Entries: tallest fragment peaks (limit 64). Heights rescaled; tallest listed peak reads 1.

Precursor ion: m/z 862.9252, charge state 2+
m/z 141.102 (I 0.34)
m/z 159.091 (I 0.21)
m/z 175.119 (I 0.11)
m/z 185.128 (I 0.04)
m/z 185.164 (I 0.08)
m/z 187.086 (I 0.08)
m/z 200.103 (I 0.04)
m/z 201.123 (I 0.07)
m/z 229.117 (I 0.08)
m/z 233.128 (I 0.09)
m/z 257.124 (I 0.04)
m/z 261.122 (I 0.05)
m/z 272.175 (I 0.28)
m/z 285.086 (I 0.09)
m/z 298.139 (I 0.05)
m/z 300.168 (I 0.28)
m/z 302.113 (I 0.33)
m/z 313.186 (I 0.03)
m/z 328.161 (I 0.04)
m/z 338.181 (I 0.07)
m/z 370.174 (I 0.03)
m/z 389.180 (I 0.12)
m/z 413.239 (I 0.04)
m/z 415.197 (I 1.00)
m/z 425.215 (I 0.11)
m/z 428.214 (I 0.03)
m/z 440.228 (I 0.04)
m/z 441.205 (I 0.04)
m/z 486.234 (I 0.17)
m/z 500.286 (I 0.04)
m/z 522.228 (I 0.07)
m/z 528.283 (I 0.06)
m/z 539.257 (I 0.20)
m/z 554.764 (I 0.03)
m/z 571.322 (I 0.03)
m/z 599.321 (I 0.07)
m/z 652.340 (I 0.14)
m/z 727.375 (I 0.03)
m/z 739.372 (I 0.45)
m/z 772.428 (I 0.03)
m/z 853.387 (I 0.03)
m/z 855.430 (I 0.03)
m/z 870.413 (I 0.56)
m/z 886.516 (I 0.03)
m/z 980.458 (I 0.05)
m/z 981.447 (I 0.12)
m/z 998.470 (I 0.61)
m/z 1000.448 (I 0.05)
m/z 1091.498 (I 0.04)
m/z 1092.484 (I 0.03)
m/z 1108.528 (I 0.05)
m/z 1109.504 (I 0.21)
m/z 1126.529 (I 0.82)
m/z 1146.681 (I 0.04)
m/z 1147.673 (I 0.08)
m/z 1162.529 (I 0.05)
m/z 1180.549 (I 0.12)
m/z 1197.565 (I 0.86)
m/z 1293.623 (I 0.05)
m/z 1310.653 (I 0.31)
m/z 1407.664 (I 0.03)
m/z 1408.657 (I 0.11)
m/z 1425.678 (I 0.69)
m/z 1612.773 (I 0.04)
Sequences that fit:
- IWDLAQQMSLNSYR (very high)
Calculated mass: 1723.8352 Da | Bond coverage: 12 of 13 | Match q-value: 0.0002 | Source protein: Methylosome protein WDR77 (Wdr77, Q4QR85) | Protein positions: 151-164 | Neutral mass: 1723.836 Da | Residues the ladder does not order: I1-W2
Fragment matches: y1+ +R 175.119, y2+ +Y 338.181, y3+ +S 425.215, y4+ +N 539.257, y5+ +L 652.340, y6+ +S 739.372, y7+ +M 870.413, y8+ +Q 998.470, y9+ +Q 1126.529, y10+ +A 1197.565, y11+ +L 1310.653, y12+ +D 1425.678, b2+ +IW 300.168, b3+ +D 415.197, b4+ +L 528.283, b5+ +A 599.321, b6+ +Q 727.375, b7+ +Q 855.430, y4-NH3+ 522.228, y7-NH3+ 853.387, y8-H2O+ 980.458, y8-NH3+ 981.447, y9-H2O+ 1108.528, y9-NH3+ 1109.504, y9-H2O++ 554.764, y10-NH3+ 1180.549, y11-NH3+ 1293.623, y12-H2O+ 1407.664, y12-NH3+ 1408.657, a2+ 272.175, a4+ 500.286, a5+ 571.322, LA internal 185.128, AQ internal 200.103, SL internal 201.123, DL internal 229.117, QQ internal 257.124, WD internal 302.113, LAQ internal 313.186, AQQ internal 328.161, DLAQ internal 428.214, WDLA internal 486.234, Imm-W 159.091

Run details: The sample comes from Rattus norvegicus. The study asks how the activated GLP-1 receptor in pancreatic beta cells links to mitochondrial remodelling. Anti-FLAG co-immunoprecipitates from rat INS-1 832/3 cells stably expressing SNAP/FLAG-tagged human GLP-1R were analysed by label-free LC-MS/MS to define receptor interactors under vehicle versus brief agonist stimulation. Conditions of this sample: material: beta cell line (insulinoma cells); extract: anti-FLAG co-immunoprecipitate, on-bead tryptic digest. Peptides were produced with trypsin as the protease. The fragmentation method was HCD, and the measurements were made on Q Exactive.